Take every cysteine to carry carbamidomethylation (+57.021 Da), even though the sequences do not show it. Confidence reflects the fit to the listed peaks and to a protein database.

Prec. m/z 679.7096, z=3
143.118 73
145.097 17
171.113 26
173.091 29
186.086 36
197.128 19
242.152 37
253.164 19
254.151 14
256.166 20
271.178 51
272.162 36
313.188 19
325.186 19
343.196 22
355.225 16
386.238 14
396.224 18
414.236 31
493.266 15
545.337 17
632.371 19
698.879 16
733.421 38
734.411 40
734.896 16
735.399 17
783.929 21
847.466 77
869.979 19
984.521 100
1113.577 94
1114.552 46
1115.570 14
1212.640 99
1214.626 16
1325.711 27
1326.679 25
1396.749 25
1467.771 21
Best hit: GAGITAVAAIVEHNTSGIISR, probability 99%
Mods: none
Precursor error: +2.7 ppm
Protein match: ABC transporter, substrate-binding protein, putative (SPD_2025, A0A0H2ZPB2)
Organism: Streptococcus pneumoniae
Neutral mass: 2036.107 Da
Order taken from the database: G1-G3, T5-A6, G17-R21
Fragment ions: 984.521 y9+, 1212.640 y11+, 1113.577 y10+, 847.466 y8+, 143.118 internal GI-CO, 734.411 y14++, 733.421 y7+, 242.152 internal AGI, 186.086 b3+, 272.162 internal GIT, 173.091 internal TA, 1325.711 y12+, 171.113 internal GI, 1396.749 y13+, 343.196 internal AGIT, 1467.771 y14+, 783.929 y15++, 256.166 internal AAI, 869.979 y17++, 632.371 y6+, 313.188 internal AVAA, 145.097 internal TA-CO, 545.337 y5+, 698.879 y13++, 254.151 internal GIT-H2O

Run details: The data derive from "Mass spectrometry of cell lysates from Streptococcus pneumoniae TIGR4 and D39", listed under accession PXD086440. The study covers Streptococcus pneumoniae TIGR4 and Streptococcus pneumoniae D39. Sample details: strain: TIGR4; genotype: wild type; material: cell lysate; extract: size-exclusion fractions 4-5, >10 kDa, SDS-PAGE band. Protease: trypsin. What were the spectra measured on? Q Exactive HF.